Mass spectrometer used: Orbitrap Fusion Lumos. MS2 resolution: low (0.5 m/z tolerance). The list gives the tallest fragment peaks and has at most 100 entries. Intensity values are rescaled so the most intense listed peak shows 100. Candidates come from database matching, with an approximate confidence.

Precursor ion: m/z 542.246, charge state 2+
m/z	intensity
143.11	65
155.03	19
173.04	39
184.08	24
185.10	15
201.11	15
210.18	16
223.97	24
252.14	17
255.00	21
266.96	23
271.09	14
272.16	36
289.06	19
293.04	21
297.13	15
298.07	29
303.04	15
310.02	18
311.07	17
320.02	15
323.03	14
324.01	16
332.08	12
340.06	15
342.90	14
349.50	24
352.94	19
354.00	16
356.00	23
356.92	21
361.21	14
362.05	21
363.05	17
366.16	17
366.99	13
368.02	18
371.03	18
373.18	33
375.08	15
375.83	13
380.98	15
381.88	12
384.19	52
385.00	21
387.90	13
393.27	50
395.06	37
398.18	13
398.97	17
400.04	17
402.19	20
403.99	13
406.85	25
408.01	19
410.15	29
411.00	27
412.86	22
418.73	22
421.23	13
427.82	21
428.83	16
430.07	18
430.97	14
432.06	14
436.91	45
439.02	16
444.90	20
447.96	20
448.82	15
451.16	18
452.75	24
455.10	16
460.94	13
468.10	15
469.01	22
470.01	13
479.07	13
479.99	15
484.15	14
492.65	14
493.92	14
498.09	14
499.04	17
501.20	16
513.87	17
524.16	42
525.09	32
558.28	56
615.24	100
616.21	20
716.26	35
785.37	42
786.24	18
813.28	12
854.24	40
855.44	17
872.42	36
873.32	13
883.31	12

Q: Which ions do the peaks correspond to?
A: 272.16 y2; 373.18 y3; 501.20 y4; 558.28 y5; 615.24 y6; 716.26 y7; 883.31 y8; 201.11 b2; 368.02 b3; 785.37 y8-H3PO4; 393.27 y8-H3PO4²⁺; 872.42 y9-H3PO4; 436.91 y9-H3PO4²⁺; 451.16 b4-H2O; 173.04 a2; 340.06 a3; 616.21 y6 iso1; 786.24 y8-H3PO4 iso1; 873.32 y9-H3PO4 iso1

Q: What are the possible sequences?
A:
* LSS[Phospho]TGGQTPR, very likely
* LSST[Phospho]GGQTPR, long shot
Same sequence; the site is what is uncertain.

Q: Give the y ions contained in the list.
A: y2, y3, y4, y5, y6, y7 and y8.